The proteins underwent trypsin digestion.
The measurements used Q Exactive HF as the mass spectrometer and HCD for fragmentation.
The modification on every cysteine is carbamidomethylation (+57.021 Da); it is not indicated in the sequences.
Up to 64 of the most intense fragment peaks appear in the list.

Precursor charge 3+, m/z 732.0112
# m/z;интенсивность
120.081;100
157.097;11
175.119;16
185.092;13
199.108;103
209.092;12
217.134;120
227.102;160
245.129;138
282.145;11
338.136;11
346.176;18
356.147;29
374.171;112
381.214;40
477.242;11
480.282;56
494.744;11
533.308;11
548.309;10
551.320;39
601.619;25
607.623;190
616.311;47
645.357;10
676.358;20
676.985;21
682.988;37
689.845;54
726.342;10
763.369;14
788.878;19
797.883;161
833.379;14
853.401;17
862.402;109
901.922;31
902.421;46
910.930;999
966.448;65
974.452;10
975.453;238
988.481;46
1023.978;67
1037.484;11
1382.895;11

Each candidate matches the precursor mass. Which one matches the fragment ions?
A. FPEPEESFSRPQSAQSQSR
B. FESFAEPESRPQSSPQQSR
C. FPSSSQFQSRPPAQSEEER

A.

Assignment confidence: almost certain, 99%
Ions assigned: y16++ = 910.93, y17++ = 975.45, y16+++ = 607.62, y14++ = 797.88, internal PE = 227.10, b2 = 245.13, a2 = 217.13, b3 = 374.17, y15++ = 862.40, internal PE-CO = 199.11, imm(F) = 120.08, y18++ = 1023.98, y17-H2O++ = 966.45, y12++ = 689.85, y11++ = 616.31, y16-NH3++ = 902.42, y9 = 988.48, y18+++ = 682.99, y16-H2O++ = 901.92, internal EPE = 356.15, y14-H2O++ = 788.88, a3 = 346.18, y15-H2O++ = 853.40, y1 = 175.12, y7 = 763.37, internal PE-H2O = 209.09, internal EPE-H2O = 338.14, y4 = 477.24, y9++ = 494.74, precursor-NH3+++ = 726.34